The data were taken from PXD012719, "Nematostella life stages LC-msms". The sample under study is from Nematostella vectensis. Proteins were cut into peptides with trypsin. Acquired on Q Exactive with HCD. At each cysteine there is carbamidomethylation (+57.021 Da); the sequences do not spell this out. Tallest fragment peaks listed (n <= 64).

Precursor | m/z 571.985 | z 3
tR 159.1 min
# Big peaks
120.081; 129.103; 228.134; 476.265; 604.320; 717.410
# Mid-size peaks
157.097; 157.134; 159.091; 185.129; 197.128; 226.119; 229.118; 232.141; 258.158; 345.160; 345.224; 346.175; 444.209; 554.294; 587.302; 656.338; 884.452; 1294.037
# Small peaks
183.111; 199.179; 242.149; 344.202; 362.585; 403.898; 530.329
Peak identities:
- y2, 232.141
- y3, 345.224
- y4, 476.265
- y5, 604.320
- y6, 717.410
- b6, 656.338
- b8, 884.452
- y5-NH3, 587.302
- a2, 258.158
- int. LGA, 242.149
- immonium W, 159.091
Top candidate: WVELGALDILQMLGR
ID confidence: 0.99
Molecular formula: C78H128N20O21S; Theoretical neutral mass: 1712.9284 Da; Intensity explained: 41%; Bond coverage: 7 of 14; Protein: U5 small nuclear ribonucleoprotein 200 kDa helicase (NEMVEDRAFT_v1g158557, A7RH22); Location: 841-855; Stretches of unproven order: W1-A6, L7-D8, G14-R15